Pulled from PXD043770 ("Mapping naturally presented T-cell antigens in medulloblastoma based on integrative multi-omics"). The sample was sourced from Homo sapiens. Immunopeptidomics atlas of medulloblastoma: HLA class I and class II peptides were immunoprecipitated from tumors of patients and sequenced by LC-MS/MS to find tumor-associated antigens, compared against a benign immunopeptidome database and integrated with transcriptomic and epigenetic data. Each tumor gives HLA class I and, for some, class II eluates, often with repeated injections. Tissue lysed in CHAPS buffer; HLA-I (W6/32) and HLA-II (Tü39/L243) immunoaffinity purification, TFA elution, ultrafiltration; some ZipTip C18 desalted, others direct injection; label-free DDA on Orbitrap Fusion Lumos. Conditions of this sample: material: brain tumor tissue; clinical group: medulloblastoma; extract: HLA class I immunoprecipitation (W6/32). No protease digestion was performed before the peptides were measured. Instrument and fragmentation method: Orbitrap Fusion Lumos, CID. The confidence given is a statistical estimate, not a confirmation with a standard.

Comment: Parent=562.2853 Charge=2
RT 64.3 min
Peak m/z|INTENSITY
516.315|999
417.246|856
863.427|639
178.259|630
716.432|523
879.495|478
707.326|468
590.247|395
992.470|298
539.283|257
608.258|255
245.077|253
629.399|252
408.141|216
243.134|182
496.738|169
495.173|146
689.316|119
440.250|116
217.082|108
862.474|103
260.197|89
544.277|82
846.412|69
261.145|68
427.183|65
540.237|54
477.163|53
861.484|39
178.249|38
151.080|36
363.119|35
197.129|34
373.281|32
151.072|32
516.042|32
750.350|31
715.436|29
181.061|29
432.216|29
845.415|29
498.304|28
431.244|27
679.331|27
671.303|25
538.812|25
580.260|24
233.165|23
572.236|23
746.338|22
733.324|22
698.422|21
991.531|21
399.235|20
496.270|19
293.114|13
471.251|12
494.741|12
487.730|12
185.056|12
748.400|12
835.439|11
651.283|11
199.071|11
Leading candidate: DEYSLVREL
Confidence: very strong, 99%
Modified residues: none
Formula: C49H78N12O18
Monoisotopic mass: 1122.5557 Da
Share of listed intensity explained: 79%
Backbone bonds with an ion: 7 of 8
Species: Homo sapiens
Residues whose order the peaks leave open: D1-E2
Fragment assignments:
m/z 261.15: y2
m/z 417.25: y3
m/z 516.32: y4
m/z 629.40: y5
m/z 716.43: y6
m/z 879.50: y7
m/z 440.25: y7(2+)
m/z 245.08: b2
m/z 408.14: b3
m/z 495.17: b4
m/z 608.26: b5
m/z 707.33: b6
m/z 863.43: b7
m/z 432.22: b7(2+)
m/z 992.47: b8
m/z 496.74: b8(2+)
m/z 243.13: y2-18
m/z 399.24: y3-18
m/z 498.30: y4-18
m/z 698.42: y6-18
m/z 861.48: y7-18
m/z 862.47: y7-17
m/z 431.24: y7-18(2+)
m/z 477.16: b4-18
m/z 590.25: b5-18
m/z 689.32: b6-18
m/z 845.42: b7-18
m/z 487.73: b8-18(2+)
m/z 217.08: a2
m/z 580.26: a5
m/z 679.33: a6
m/z 293.11: internal-EY